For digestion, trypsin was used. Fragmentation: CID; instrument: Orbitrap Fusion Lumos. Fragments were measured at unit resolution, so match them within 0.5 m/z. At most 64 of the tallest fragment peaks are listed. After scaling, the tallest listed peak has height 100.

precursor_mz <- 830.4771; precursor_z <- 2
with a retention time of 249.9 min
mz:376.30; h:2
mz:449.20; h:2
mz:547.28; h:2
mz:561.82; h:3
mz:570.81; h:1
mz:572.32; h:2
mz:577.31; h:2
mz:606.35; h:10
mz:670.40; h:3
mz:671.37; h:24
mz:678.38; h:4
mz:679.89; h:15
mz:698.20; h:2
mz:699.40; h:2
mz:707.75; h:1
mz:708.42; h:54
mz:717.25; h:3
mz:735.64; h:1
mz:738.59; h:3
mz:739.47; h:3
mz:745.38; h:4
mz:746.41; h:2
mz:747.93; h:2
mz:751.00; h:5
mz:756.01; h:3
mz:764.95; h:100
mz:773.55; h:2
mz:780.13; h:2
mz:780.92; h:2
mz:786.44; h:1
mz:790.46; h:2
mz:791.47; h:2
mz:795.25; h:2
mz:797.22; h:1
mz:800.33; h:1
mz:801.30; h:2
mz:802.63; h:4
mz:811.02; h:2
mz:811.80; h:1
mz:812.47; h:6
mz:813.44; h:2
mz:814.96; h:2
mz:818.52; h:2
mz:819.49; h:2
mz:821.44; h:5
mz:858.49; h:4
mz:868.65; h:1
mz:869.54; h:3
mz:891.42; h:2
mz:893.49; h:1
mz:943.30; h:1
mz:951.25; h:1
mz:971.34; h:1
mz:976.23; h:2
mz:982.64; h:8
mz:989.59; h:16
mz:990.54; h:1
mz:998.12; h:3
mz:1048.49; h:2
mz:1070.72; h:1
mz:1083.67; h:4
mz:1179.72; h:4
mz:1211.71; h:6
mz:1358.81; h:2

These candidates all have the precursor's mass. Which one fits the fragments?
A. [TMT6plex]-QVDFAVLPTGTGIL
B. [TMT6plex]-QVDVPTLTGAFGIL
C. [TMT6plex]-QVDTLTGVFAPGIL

The answer is B, [TMT6plex]-QVDVPTLTGAFGIL. The number of matched b and y ions is 4 for A, 12 for B and 4 for C.

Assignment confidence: 99%
Ion assignments: [(671.37, "b4"), (989.59, "y10"), (982.64, "b7"), (1211.71, "b10"), (821.44, "precursor-H2O++"), (1083.67, "b8"), (678.38, "y7"), (869.54, "b6"), (791.47, "y8"), (773.55, "y8-H2O"), (1358.81, "b11"), (990.54, "y10 isotope")]